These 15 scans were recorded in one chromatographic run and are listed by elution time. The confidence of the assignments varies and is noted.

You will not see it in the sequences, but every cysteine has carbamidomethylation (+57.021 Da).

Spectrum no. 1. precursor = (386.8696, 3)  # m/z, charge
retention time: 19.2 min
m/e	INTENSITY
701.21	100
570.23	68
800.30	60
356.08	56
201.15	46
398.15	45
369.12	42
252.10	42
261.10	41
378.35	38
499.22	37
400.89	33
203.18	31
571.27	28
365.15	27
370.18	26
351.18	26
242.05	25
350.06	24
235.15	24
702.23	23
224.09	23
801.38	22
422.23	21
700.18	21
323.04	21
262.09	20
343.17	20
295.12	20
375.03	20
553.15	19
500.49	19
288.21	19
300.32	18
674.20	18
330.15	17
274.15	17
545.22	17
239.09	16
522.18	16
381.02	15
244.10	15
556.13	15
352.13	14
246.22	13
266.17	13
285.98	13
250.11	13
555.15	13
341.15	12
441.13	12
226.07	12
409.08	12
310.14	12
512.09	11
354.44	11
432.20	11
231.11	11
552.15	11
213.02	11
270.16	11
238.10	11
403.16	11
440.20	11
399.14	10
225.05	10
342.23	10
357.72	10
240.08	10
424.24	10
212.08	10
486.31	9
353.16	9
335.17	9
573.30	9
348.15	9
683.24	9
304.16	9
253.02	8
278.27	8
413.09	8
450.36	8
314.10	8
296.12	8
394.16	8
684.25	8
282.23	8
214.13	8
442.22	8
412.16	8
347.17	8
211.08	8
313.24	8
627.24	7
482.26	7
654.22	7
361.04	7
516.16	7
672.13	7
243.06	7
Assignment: GTTVVMATHNK [99%]
PTMs: none | Calculated monoisotopic mass: 1157.5863 Da
Fragment annotation:
b3-H2O 242.05
y2-NH3 244.10
y2 261.10
b4-H2O 341.15
y6^2+ 351.18
y3 398.15
y3 M+1 399.14
y7^2+ 400.89
y8^2+ 450.36
y4-NH3 482.26
y4 499.22
y5 570.23
y5 M+1 571.27
y6 701.21
y6 M+1 702.23
y7 800.30
y7 M+1 801.38

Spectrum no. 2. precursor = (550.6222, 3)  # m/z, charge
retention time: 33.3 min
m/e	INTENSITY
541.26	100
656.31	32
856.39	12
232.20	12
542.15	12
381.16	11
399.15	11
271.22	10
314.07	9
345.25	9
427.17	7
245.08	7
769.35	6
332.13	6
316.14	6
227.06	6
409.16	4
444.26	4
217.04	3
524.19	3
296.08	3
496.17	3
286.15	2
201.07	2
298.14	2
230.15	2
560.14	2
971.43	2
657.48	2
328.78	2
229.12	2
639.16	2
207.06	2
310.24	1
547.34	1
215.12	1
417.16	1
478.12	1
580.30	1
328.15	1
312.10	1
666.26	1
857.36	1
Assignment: DNLTLYANAVNKADK [60%] or anything else [40%]
Fragment annotation:
b2 230.15
y2-NH3 245.08
y3-NH3 316.14
b4-NH3 427.17
y6-H2O 656.31
y6-H2O M+1 657.48

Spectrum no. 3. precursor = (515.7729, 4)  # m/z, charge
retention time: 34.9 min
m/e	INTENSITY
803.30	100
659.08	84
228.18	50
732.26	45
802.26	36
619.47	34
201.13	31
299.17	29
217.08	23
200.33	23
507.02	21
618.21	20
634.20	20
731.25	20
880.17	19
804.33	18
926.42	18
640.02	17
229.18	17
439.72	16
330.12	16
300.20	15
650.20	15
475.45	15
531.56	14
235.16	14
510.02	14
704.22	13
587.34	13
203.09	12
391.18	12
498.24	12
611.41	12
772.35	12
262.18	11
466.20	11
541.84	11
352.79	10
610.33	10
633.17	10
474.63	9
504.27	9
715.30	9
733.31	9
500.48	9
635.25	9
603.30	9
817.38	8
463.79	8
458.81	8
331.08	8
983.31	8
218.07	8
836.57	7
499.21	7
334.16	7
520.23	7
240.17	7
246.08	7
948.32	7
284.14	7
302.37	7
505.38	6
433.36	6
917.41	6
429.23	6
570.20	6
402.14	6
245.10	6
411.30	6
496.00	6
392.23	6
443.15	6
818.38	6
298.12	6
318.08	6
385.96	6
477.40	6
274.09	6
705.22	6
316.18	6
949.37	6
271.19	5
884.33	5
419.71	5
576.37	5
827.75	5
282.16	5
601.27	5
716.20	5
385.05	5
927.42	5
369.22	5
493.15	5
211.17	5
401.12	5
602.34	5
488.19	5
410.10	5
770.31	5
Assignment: TTVSELLPHVVNHGTYHR [99%]
PTMs: none | Calculated monoisotopic mass: 2059.0599 Da
Fragment annotation:
b2 203.09
a3 274.09
b3-H2O 284.14
y11^3+ 439.72
y9^2+ 541.84
y4 576.37
y10^2+ 610.33
y5 633.17
y11^2+ 659.08
y12^2+ 715.30
y6 770.31
y13^2+ 772.35
y14^2+ 836.57
y15^2+ 880.17
y7 884.33
y8 983.31

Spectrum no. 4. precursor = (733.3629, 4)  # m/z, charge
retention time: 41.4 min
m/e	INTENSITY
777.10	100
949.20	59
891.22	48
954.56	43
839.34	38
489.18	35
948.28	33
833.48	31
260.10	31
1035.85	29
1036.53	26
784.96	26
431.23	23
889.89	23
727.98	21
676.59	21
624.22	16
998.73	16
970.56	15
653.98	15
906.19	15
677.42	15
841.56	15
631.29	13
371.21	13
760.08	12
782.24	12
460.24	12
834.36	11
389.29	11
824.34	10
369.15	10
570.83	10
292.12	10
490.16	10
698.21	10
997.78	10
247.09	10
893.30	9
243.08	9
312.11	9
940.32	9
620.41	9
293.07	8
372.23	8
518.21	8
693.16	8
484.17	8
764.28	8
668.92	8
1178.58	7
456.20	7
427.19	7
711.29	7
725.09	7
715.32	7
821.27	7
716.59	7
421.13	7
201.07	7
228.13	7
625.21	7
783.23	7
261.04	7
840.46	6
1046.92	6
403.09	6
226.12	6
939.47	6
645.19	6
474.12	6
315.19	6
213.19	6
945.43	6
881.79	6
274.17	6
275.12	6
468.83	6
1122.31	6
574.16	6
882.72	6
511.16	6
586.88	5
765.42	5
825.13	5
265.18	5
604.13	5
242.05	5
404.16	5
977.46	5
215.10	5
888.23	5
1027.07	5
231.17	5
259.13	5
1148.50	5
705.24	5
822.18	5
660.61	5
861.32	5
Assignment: GTTHNLSAGPVDDLSINVYDRTDGSGLR [99%]
PTMs: none | Calculated monoisotopic mass: 2929.4166 Da
Fragment annotation:
b3-H2O 242.05
b3 260.10
a4 369.15
y8^2+ 431.23
y5 489.18
y5 M+1 490.16
b5 511.16
b11^2+ or y14^3+ 518.21
b6 624.22
b6 M+1 625.21
y19^3+ 698.21
y7 705.24
b7 711.29
b8-H2O 764.28
y14^2+ 777.10
b8 782.24
b8 M+1 783.23
y15-H2O^2+ 824.34
y15^2+ 833.48
b9 839.34
b9 M+1 840.46
y8 861.32
y16^2+ or y25^3+ 891.22
y17^2+ 948.28
b20^2+ 1035.85

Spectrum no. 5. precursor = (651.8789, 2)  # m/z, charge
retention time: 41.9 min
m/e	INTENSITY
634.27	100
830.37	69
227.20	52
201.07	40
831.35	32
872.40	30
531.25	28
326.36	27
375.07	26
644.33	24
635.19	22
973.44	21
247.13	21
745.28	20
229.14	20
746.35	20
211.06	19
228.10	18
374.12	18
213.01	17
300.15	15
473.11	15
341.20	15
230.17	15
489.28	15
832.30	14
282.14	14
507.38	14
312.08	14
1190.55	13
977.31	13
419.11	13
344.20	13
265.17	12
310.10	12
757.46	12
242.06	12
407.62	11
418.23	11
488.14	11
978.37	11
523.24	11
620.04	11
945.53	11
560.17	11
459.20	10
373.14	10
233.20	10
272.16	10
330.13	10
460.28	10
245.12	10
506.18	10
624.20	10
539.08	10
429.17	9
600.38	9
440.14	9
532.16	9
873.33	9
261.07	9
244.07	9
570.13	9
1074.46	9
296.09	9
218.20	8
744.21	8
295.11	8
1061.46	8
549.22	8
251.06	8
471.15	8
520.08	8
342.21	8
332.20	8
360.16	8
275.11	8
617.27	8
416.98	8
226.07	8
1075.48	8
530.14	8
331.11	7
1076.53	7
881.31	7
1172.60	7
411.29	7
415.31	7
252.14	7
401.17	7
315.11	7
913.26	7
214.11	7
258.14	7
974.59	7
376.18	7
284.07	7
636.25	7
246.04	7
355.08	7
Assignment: IIVM[Oxidation]PVPYNLK [99%]
PTMs: oxidation on M4 | Calculated monoisotopic mass: 1301.7417 Da
Fragment annotation:
b2 227.20
y2-H2O 242.06
b3 326.36
y3 374.12
b4 473.11
y8^2+ 489.28
b5 570.13
y5-NH3 617.27
y5 634.27
y5 M+1 635.19
y7 830.37
y7 M+1 831.35
y8 977.31
y10-NH3 1172.60

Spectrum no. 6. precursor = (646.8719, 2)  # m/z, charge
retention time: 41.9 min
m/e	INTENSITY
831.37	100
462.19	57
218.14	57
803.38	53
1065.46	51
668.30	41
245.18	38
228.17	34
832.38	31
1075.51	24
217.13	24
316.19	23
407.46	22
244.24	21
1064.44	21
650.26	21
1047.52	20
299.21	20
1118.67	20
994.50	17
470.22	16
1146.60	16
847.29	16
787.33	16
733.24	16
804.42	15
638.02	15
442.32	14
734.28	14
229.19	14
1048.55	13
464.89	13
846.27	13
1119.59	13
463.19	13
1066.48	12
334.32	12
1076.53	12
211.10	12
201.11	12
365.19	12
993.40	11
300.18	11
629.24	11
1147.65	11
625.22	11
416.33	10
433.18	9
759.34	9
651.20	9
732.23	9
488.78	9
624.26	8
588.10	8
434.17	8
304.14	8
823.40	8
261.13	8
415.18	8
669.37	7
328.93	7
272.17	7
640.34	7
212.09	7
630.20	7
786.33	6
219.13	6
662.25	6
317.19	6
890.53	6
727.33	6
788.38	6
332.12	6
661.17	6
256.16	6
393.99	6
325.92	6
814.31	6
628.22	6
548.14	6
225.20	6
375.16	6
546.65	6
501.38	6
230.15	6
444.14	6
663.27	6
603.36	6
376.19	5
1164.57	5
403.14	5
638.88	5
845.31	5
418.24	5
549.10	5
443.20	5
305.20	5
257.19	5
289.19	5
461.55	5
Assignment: RISLPTYPFAK [95%]
PTMs: none | Calculated monoisotopic mass: 1291.7289 Da
Fragment annotation:
y2 218.14
y3 365.19
b7^2+ 416.33
a4 442.32
y4-H2O 444.14
y4 462.19
y4 M+1 463.19
b4 470.22
y5 625.22
p-H2O^2+ 638.02
a6 640.34
b6-H2O 650.26
b6-H2O M+1 651.20
b6 668.30
b6 M+1 669.37
b7-NH3 814.31
y7 823.40
b7 831.37
b7 M+1 832.38
a9 1047.52
b9 1075.51
b9 M+1 1076.53
b10 1146.60
b10 M+1 1147.65

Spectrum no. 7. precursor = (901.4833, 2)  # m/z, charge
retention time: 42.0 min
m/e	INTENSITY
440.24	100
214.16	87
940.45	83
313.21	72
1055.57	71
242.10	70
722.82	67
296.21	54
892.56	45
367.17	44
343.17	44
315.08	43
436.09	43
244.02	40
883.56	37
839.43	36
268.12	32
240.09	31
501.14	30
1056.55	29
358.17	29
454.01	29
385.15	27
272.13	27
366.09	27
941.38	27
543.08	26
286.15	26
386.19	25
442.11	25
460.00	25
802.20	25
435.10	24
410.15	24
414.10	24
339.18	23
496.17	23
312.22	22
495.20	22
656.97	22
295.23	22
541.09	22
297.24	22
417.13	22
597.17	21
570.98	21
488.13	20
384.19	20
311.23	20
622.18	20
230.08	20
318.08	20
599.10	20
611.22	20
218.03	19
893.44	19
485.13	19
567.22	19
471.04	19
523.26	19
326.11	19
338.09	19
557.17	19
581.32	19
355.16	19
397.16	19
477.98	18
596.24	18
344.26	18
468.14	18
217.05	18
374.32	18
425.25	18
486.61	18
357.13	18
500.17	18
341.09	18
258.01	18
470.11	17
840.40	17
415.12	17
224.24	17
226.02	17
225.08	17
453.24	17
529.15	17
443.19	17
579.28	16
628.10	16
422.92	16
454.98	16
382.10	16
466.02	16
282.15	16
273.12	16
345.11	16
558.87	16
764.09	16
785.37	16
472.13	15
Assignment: QLAASLYDTGWRPPVK [99%]
PTMs: none | Calculated monoisotopic mass: 1800.9523 Da
Fragment annotation:
a2 214.16
b2 242.10
b3-H2O 295.23
b3-NH3 296.21
b3 313.21
y3 343.17
b4-H2O 366.09
b4-NH3 367.17
b4 384.19
y4 440.24
b5-H2O 453.24
b6-NH3 567.22
y5-NH3 579.28
y7 839.43
y7 M+1 840.40
p-H2O^2+ 892.56
y8 940.45
y8 M+1 941.38
y9 1055.57
y9 M+1 1056.55

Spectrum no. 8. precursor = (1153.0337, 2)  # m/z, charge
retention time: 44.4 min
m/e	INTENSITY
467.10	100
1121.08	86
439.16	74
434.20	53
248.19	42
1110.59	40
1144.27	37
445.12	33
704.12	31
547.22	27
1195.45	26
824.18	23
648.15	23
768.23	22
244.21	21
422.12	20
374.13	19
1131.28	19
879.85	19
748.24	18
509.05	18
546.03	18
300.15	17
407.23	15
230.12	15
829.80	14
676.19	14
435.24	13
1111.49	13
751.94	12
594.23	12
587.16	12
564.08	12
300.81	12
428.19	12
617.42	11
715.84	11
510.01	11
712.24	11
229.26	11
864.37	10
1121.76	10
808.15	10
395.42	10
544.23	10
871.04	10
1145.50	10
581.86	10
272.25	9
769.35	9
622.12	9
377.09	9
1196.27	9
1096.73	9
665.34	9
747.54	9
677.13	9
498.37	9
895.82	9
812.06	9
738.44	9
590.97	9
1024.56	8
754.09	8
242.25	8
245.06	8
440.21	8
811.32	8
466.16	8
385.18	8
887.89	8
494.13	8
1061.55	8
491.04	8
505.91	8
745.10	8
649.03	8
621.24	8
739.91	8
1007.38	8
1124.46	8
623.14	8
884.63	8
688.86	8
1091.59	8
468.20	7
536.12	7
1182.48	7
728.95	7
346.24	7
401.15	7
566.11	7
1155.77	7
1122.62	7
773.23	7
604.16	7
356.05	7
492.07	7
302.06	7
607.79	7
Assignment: ANSGHPGM[Oxidation]PMGAAPMAYTLWTK [80%] or ANSGHPGMPM[Oxidation]GAAPMAYTLWTK [20%]
The site of the modification is ambiguous.
Fragment annotation under the best match:
y2-H2O 230.12
y2 248.19
a4 302.06
y3 434.20
y3 M+1 435.24
a5 439.16
b5 467.10
b5 M+1 468.20
a6 536.12
y4 547.22
b6 564.08
b7-NH3 604.16
b7 621.24
b8 768.23
y6 811.32
y7-H2O 864.37
y9 1110.59
y9 M+1 1111.49
b12 1124.46
p-H2O^2+ 1144.27
b13 1195.45
b13 M+1 1196.27

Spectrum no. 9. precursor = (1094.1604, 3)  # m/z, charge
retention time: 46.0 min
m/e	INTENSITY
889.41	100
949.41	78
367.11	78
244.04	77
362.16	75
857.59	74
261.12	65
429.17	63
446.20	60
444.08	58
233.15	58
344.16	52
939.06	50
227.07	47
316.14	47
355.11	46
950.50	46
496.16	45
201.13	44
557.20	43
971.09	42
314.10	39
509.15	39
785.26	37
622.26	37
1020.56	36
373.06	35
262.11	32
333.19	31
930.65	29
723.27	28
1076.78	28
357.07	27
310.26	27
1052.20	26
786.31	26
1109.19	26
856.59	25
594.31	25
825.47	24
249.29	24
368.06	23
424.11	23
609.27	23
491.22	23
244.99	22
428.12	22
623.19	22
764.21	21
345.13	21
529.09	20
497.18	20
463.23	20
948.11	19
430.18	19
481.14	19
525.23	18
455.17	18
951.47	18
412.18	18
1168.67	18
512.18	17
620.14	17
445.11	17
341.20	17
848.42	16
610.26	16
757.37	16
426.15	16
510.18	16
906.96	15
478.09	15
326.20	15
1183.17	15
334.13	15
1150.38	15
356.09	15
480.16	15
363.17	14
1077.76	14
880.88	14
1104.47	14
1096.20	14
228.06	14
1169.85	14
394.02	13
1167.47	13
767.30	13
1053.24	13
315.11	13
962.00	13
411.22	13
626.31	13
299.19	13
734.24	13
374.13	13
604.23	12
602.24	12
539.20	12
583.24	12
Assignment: IAEDQPYTFLYYPNNHM[Oxidation]AM[Oxidation]PENLEGYK [90%]
PTMs: oxidation on M17 and oxidation on M19 | Calculated monoisotopic mass: 3279.4529 Da
Fragment annotation:
y2 310.26
b3 314.10
y6^2+ 362.16
y3 367.11
y3 M+1 368.06
b4 429.17
b4 M+1 430.18
y4 496.16
y4 M+1 497.18
b5-H2O 539.20
b5 557.20
y5 609.27
a6 626.31
y6 723.27
y8 949.41
y8 M+1 950.50
y10 1167.47

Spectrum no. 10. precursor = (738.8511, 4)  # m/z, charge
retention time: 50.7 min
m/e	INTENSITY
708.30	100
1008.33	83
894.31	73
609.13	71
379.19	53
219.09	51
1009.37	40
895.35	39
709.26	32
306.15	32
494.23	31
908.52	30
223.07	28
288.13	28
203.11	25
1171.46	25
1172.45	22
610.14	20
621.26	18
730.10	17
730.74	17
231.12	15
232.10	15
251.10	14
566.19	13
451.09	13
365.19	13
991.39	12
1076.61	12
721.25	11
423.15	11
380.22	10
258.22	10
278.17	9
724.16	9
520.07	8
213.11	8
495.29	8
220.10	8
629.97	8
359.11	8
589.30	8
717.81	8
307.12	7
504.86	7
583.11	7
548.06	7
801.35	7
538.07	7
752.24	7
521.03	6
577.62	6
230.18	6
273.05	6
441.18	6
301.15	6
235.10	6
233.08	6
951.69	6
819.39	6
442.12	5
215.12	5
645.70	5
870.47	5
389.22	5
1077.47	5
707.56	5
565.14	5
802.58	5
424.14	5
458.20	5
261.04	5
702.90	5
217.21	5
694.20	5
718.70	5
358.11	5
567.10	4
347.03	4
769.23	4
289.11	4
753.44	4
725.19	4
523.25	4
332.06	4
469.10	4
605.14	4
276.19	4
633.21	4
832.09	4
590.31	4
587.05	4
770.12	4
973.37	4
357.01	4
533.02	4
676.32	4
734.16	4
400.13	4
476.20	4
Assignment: TENDEVIHAFIQEHPDFEPDLSLEK [95%]
PTMs: none | Calculated monoisotopic mass: 2951.3825 Da
Fragment annotation:
a2 203.11
b2-H2O 213.11
b2 231.12
y2-H2O 258.22
y2 276.19
y3 389.22
y4 476.20
y23^3+ 908.52
b9-H2O 991.39
y17^2+ 1008.33
b18^2+ or y18^2+ 1076.61

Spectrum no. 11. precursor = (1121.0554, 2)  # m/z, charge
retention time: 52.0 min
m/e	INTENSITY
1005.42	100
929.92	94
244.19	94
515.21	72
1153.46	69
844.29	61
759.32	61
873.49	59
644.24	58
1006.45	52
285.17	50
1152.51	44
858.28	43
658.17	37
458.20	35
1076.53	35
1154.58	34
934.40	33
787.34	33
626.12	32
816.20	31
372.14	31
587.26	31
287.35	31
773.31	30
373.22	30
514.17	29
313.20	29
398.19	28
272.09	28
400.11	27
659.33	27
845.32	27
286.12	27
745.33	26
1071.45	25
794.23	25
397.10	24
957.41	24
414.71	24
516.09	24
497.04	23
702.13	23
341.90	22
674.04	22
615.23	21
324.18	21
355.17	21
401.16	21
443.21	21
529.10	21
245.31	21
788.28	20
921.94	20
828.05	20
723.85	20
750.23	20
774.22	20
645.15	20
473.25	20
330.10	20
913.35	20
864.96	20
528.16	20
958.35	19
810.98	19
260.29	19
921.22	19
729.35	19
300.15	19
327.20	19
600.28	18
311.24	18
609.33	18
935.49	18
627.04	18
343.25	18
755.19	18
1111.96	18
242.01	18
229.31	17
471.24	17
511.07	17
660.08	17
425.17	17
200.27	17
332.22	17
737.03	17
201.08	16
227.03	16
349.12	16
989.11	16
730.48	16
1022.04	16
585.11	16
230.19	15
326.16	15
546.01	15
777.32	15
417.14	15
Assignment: AAGLSDEEAIMFAFEANTKPK via the M+1 peak [90%]
PTMs: none | Calculated monoisotopic mass: 2239.0831 Da
Fragment annotation:
y2-NH3 227.03
y2 244.19
b4 313.20
y3-NH3 355.17
y3 372.14
b5 400.11
y4 473.25
b6 515.21
b6 M+1 516.09
y5 587.26
b7-H2O 626.12
b7 644.24
b7 M+1 645.15
y6 658.17
a8 745.33
b8-H2O 755.19
b8 773.31
y7 787.34
y7 M+1 788.28
b9 844.29
b9 M+1 845.32
y8 934.40
y8 M+1 935.49
b10 957.41
y9 1005.42
y9 M+1 1006.45
y10 1152.51

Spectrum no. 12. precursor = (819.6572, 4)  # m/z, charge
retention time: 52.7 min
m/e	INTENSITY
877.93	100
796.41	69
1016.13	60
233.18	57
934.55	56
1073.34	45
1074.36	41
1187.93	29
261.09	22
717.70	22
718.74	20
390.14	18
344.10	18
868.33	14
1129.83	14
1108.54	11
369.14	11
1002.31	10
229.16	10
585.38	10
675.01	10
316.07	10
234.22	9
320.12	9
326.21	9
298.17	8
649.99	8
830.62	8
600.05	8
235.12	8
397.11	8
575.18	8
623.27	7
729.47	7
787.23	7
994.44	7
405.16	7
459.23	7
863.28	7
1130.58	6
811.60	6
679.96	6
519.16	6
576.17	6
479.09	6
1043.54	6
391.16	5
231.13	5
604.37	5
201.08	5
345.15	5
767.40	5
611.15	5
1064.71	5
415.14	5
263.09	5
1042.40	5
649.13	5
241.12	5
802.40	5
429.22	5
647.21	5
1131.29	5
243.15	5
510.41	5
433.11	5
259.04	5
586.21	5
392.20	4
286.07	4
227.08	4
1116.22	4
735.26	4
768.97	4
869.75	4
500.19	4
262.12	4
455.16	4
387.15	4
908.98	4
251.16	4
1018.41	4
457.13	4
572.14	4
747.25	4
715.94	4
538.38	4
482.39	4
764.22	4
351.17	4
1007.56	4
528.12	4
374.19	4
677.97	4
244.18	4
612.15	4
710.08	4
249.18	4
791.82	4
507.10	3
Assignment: M[Oxidation]IEEGVLDDIDYLYGVHVRPIQETQNGR [99%]
PTMs: oxidation on M1 | Calculated monoisotopic mass: 3274.5928 Da
Fragment annotation:
a2 233.18
b2 261.09
b3 390.14
b3 M+1 391.16
b4 519.16
y5 575.18
y15^3+ 585.38
y14^2+ 796.41
y15^2+ 877.93
b9 1018.41
y9 1042.40
y18^2+ 1073.34
b19-H2O^2+ 1108.54
y19^2+ 1129.83

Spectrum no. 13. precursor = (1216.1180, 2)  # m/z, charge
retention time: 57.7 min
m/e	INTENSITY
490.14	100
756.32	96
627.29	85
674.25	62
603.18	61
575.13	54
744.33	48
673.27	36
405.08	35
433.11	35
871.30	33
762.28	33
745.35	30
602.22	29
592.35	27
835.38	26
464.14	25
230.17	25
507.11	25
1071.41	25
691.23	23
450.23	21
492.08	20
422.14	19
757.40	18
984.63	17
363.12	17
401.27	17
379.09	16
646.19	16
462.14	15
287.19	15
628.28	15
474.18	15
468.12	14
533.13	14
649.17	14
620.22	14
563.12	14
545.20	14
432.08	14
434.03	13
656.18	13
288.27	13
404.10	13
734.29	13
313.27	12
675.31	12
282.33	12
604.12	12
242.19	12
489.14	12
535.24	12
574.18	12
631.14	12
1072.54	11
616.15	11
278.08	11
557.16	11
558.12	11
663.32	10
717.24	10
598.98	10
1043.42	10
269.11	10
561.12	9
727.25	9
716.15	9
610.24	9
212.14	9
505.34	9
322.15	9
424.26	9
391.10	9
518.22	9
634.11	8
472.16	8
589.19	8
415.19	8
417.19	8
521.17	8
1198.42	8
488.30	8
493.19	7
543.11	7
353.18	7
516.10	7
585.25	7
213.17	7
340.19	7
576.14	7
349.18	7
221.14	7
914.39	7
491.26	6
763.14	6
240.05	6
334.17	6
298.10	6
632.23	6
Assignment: QTGYGIAAPALADMSLDEPEIIR [99%]
PTMs: none | Calculated monoisotopic mass: 2430.2101 Da
Fragment annotation:
b3-H2O 269.11
y3 401.27
a4 422.14
b4-H2O 432.08
b4-NH3 433.11
b4-NH3 M+1 434.03
b4 450.23
b5-H2O 489.14
b5-NH3 490.14
b5-NH3 M+1 491.26
b5 507.11
b6-H2O 602.22
b6-NH3 603.18
b6-NH3 M+1 604.12
y5-NH3 610.24
b6 620.22
y5 627.29
y5 M+1 628.28
a7 663.32
b7-H2O 673.27
b7-NH3 674.25
b7-NH3 M+1 675.31
b7 691.23
a8 734.29
b8-H2O 744.33
y6 756.32
y6 M+1 757.40
b8 762.28
b8 M+1 763.14
y15^2+ 835.38
y7 871.30
b11 1043.42
y9 1071.41
y9 M+1 1072.54

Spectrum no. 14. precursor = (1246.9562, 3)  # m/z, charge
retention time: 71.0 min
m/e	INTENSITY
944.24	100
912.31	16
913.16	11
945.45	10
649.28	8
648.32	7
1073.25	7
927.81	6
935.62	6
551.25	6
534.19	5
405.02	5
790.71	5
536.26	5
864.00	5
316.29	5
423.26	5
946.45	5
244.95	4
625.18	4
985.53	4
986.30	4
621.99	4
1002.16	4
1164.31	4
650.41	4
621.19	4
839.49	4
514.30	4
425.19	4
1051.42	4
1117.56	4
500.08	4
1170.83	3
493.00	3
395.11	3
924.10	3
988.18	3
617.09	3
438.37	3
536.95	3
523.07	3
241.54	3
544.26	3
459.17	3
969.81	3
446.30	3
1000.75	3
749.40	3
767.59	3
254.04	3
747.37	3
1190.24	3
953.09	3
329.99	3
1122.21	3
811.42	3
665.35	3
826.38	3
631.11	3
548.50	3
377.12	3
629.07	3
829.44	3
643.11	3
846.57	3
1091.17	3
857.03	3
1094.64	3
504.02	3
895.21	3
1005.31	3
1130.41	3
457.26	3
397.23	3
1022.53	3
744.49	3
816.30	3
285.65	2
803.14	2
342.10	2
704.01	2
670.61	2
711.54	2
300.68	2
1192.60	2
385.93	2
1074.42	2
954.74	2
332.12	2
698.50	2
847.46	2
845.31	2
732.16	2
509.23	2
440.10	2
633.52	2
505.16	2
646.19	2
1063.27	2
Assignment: GFAFLLPEDTSLSDVFIPPNELNTAM[Oxidation]NGDIVMVR [85%] or anything else [15%]
PTMs: oxidation on M26 | Calculated monoisotopic mass: 3737.8321 Da
Fragment annotation:
b4 423.26
b5 536.26
b6 649.28
b6 M+1 650.41
y17^2+ 944.24

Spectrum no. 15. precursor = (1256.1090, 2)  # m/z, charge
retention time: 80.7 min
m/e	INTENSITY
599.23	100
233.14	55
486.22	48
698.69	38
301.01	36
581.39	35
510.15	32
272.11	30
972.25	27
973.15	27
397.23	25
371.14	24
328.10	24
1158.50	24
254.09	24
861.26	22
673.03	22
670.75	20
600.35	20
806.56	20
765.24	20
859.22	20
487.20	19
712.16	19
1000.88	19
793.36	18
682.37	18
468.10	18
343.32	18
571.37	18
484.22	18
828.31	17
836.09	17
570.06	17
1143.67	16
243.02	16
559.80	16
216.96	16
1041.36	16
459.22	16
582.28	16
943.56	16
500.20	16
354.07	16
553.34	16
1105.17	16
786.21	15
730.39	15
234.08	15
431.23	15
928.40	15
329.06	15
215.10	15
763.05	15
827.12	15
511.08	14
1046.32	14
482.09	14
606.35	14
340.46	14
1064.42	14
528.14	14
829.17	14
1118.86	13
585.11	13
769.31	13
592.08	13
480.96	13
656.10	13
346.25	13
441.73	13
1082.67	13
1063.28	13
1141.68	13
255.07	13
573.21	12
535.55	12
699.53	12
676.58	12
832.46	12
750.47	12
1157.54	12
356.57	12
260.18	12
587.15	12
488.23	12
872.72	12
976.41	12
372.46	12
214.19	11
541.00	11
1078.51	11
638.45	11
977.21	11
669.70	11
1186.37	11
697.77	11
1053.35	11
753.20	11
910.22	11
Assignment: ASLVDIVYDSIWGDEENQLMTI [90%]
PTMs: none | Calculated monoisotopic mass: 2510.1887 Da
Fragment annotation:
y2-H2O 215.10
y2 233.14
b3-H2O 254.09
b3 272.11
b4 371.14
y4-H2O 459.22
b5 486.22
b5 M+1 487.20
b6-H2O 581.39
b6-H2O M+1 582.28
b6 599.23
b6 M+1 600.35
b9 976.41

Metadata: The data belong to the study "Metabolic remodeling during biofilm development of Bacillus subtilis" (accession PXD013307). The sample was obtained from Bacillus subtilis subsp. subtilis NCIB 3610 = ATCC 6051 = DSM 10. The sample: strain: NCIB 3610; material: pellicle biofilm cells; time: 28 h. Enzymatic digestion was performed using trypsin. Note that fragmentation was by HCD. MS2 resolution: low (0.5 m/z tolerance).